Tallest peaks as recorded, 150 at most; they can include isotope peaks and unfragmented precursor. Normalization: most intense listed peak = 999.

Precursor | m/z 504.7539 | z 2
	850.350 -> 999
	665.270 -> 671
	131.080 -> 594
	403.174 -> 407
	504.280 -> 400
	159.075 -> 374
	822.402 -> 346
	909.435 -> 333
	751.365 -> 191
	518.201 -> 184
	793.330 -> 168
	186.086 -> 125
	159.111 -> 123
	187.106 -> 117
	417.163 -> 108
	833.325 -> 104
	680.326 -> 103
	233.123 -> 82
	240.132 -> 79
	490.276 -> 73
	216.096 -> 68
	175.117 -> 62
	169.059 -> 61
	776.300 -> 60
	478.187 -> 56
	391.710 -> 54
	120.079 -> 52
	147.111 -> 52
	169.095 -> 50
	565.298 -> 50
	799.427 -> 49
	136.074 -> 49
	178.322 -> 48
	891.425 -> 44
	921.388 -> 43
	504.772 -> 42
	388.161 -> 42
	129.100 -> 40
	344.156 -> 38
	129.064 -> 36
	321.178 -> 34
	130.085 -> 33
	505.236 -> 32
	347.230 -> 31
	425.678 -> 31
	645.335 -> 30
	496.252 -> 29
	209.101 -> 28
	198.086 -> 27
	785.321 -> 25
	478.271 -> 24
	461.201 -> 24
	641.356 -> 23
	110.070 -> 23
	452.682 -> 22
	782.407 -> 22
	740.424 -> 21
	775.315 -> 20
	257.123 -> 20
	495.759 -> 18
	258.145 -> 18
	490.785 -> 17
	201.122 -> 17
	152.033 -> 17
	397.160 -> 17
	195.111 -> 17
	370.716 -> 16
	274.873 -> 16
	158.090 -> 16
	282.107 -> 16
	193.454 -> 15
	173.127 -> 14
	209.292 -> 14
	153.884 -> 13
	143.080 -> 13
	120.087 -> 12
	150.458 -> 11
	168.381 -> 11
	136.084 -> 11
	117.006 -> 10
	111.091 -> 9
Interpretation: VSAADSMSLK
ID confidence: firm, 99%
Molecular formula: C41H73N11O16S
Error: -2.5 ppm
Precursor neutral mass: 1007.493 Da
Ion assignments: 130.085 y1-NH3 | 147.111 y1 | 159.111 a2 | 169.095 b2-H2O | 187.106 b2 | 240.132 b3-H2O | 258.145 b3 | 347.230 y3 | 478.271 y4 | 495.759 parent-H2O²⁺ | 565.298 y5 | 680.326 y6 | 751.365 y7 | 822.402 y8 | 891.425 y9-H2O | 909.435 y9

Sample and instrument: The study covers Yarrowia lipolytica and Rhodotorula toruloides. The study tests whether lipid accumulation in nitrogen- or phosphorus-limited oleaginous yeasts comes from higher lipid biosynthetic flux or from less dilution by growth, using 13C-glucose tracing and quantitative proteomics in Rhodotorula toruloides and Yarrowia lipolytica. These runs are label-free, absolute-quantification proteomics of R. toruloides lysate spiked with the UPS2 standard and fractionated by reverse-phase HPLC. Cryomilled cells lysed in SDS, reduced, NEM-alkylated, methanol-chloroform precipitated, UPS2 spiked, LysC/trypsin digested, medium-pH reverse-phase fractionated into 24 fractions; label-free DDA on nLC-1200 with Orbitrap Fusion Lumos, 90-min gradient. Sample conditions: strain: IFO0880; material: cells; method: label-free data-dependent acquisition, Orbitrap Fusion Lumos. Digest: trypsin. For these spectra the fragmentation method was HCD.